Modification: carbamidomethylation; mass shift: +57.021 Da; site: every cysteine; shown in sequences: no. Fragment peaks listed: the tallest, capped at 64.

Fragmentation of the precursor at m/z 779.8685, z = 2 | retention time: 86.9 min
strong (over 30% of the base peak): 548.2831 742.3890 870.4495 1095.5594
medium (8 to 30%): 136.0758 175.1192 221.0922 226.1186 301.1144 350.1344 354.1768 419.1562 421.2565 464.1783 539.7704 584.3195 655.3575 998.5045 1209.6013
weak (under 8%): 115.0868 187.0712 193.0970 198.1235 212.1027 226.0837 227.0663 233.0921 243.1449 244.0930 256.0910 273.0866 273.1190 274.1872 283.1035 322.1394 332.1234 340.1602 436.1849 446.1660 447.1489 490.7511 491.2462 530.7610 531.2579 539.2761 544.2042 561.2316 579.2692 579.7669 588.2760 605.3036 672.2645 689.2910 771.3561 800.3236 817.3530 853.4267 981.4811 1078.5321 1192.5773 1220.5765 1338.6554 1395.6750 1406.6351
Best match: YGENPQQSAYFVR
Estimated confidence: 0.99
Calculated mass: 1557.7212 Da
Share of listed intensity explained: 92%
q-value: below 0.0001
Protein: Bifunctional purine biosynthesis protein PurH (purH, P67543)
Protein's organism: Staphylococcus aureus
Order not fixed by the main ion series: none
Peak identities:
| m/z | ion |
|---|---|
| 136.0758 | immonium Y |
| 175.1192 | y1 |
| 187.0712 | int GE |
| 193.0970 | a2 |
| 198.1235 | int PQ-CO |
| 212.1027 | int NP |
| 221.0922 | b2 |
| 226.0837 | int EN-H2O |
| 226.1186 | int PQ |
| 244.0930 | int EN |
| 274.1872 | y2 |
| 283.1035 | int GEN-H2O |
| 301.1144 | int GEN |
| 322.1394 | a3 |
| 332.1234 | b3-H2O |
| 340.1602 | int NPQ |
| 350.1344 | b3 |
| 354.1768 | int PQQ |
| 421.2565 | y3 |
| 436.1849 | a4 |
| 446.1660 | b4-H2O |
| 447.1489 | b4-NH3 |
| 464.1783 | b4 |
| 490.7511 | y8-H2O++ |
| 491.2462 | y8-NH3++ |
| 539.2761 | y9-H2O++ |
| 539.7704 | y9-NH3++ |
| 544.2042 | b5-NH3 |
| 548.2831 | y9++ |
| 561.2316 | b5 |
| 584.3195 | y4 |
| 605.3036 | y10++ |
| 655.3575 | y5 |
| 672.2645 | b6-NH3 |
| 689.2910 | b6 |
| 742.3890 | y6 |
| 771.3561 | parent-NH3++ |
| 800.3236 | b7-NH3 |
| 817.3530 | b7 |
| 853.4267 | y7-NH3 |
| 870.4495 | y7 |
| 981.4811 | y8-NH3 |
| 998.5045 | y8 |
| 1078.5321 | y9-NH3 |
| 1095.5594 | y9 |
| 1192.5773 | y10-NH3 |
| 1209.6013 | y10 |
| 1338.6554 | y11 |
| 1395.6750 | y12 |

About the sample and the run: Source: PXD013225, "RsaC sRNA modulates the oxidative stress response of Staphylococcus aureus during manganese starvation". The specimen is from Staphylococcus aureus. The sample: material: cytoplasmic proteins; method: label-free nanoLC-MS/MS. Peptides were produced with trypsin as the protease.